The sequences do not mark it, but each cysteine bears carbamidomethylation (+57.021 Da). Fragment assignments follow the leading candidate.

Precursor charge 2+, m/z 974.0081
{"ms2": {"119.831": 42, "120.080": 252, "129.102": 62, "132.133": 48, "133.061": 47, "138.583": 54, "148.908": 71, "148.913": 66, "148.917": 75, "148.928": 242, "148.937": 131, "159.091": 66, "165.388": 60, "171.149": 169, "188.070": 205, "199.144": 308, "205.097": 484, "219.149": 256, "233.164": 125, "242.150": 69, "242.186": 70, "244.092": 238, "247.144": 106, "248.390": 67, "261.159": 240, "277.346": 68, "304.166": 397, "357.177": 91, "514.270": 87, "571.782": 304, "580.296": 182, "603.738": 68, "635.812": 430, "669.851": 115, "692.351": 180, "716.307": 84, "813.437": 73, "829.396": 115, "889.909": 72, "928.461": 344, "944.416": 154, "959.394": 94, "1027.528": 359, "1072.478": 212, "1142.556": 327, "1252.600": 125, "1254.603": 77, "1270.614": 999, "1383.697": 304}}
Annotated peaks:
m/z 120.080: imm F
m/z 159.091: imm W
m/z 171.149: a2
m/z 199.144: b2
m/z 205.097: y1
m/z 219.149: int FV-CO
m/z 233.164: int LF-CO
m/z 242.150: int QI
m/z 242.186: int IK
m/z 244.092: int DQ
m/z 247.144: int FV
m/z 261.159: int LF
m/z 304.166: y2
m/z 357.177: int DQI
m/z 514.270: b9++
m/z 571.782: b10++
m/z 635.812: b11++
m/z 692.351: b12++
m/z 813.437: b7
m/z 928.461: b8
m/z 1027.528: b9
m/z 1142.556: b10
m/z 1252.600: b11-H2O
m/z 1270.614: b11
m/z 1383.697: b12
Top hit: VVIKDEEDVDQILFVW
P(correct): 0.99
Close rivals: none in contention
Modifications: none
Molecular formula: C91H139N19O28
Calculated monoisotopic mass: 1946.0037 Da
Precursor error: -1.1 ppm
Bond coverage: 9 of 15
Order not fixed by the main ion series: I3-E7, L13-F14

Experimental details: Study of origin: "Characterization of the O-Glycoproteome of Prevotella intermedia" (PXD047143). The origin of the sample is Prevotella intermedia ATCC 25611 = DSM 20706. The sample: strain: ATCC 25611. The digesting enzyme was trypsin. For these measurements the instrument was Orbitrap Fusion Lumos.